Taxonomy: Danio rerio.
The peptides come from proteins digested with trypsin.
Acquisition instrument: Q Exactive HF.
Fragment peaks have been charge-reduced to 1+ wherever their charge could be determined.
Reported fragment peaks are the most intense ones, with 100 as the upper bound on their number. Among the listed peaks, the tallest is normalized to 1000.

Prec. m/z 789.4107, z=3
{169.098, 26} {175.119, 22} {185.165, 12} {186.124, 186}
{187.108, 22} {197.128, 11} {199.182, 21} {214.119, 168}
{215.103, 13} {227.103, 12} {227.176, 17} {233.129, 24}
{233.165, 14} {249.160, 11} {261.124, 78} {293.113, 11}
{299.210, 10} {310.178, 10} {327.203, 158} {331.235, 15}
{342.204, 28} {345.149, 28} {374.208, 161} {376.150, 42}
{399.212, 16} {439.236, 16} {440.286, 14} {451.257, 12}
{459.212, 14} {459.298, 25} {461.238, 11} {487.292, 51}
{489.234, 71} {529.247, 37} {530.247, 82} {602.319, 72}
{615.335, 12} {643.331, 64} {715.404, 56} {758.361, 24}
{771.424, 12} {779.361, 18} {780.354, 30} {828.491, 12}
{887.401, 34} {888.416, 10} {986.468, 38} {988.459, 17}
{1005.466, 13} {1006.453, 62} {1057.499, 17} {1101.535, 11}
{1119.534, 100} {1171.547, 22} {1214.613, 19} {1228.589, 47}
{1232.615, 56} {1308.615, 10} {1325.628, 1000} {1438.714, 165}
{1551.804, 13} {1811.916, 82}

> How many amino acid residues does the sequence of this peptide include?
22 residues long.

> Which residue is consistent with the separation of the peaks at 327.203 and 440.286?
The observed gap, 113.083, agrees with the residue mass of leucine or isoleucine (L/I), 113.084.

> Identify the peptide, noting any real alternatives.
NVLLDPYLLPGGGAVEMEVSHR - firm

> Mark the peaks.
| m/z | ion |
|---|---|
| 1325.628 | y13 |
| 186.124 | a2 |
| 214.119 | b2 |
| 1438.714 | y14 |
| 374.208 | internal PYL |
| 327.203 | b3 |
| 1811.916 | y17 |
| 261.124 | internal PY |
| 489.234 | internal LDPY |
| 487.292 | internal PYLL |
| 1228.589 | y12 |
| 376.150 | internal DPY |
| 986.468 | y8 |
| 887.401 | y7 |
| 342.204 | internal LLD |
| 169.098 | internal VS-18 |
| 758.361 | y6 |
| 233.129 | internal PY-28 |
| 187.108 | internal VS |
| 1171.547 | y11 |
| 175.119 | y1 |
| 199.182 | internal LL-28 |
| 1057.499 | y9 |
| 227.176 | internal LL |
| 399.212 | y3 |
| 440.286 | b4 |
| 1551.804 | y15 |
| 299.210 | a3 |
| 1308.615 | y13-17 |
| 310.178 | b3-17 |

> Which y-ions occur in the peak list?
y1, y3, y6, y7, y8, y9, y11, y12, y13, y14, y15 and y17.

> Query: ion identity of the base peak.
Peak m/z 1325.628 -> y13: the last 13 residues (PGGGAVEMEVSHR), charge 1+.